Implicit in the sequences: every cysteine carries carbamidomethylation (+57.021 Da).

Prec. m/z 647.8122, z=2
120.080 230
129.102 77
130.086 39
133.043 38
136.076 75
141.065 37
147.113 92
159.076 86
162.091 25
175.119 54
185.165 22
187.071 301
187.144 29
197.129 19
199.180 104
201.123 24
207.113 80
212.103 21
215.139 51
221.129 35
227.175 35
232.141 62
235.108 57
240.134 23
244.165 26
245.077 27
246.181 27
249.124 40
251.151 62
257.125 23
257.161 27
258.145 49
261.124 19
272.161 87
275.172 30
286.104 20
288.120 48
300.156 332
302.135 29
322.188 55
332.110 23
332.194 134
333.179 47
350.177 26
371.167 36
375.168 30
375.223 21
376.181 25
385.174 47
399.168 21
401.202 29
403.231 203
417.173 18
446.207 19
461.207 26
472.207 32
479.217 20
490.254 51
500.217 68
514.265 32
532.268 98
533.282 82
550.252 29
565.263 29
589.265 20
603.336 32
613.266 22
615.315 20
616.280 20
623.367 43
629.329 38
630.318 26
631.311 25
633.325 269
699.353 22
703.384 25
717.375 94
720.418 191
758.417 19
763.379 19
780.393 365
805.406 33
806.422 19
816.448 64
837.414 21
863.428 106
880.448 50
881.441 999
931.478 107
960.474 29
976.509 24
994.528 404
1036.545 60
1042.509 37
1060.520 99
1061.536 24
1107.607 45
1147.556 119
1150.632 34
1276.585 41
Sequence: FSEDVNLDEVK, probability 99%
Mods: none | Chemical formula: C56H87N13O22 | Intensity explained: 17% | Source protein: glutamate dehydrogenase [NAD(P)(+)] (g.38280, A0A1B6EWB4) | Residues: 138-148 | Measured neutral mass: 1293.610 Da | Stretches of unproven order: none
Ion assignments: F immonium 120.080 | y10 1147.556 | y8 931.478 | y9 1060.520 | y6 717.375 | y1 147.113 | a2 207.113 | y1-H2O 129.102 | y7 816.448 | b2 235.108 | y4 490.254 | y1-NH3 130.086 | y9-H2O 1042.509 | y5 603.336 | y10-H2O(2+) 565.263 | y2 246.181 | y3 375.223

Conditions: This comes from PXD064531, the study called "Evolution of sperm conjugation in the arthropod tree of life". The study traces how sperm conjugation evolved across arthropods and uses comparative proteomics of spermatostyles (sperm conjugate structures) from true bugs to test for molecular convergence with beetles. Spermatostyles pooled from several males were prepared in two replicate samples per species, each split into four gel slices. Conditions of this sample: organism: Lepyronia quadrangularis; material: spermatostyles (pooled from several males); extract: SDS-PAGE gel slice, in-gel tryptic digest; fraction: gel slice 3. Digest: trypsin. Measurements were performed with Orbitrap Fusion Lumos as the instrument.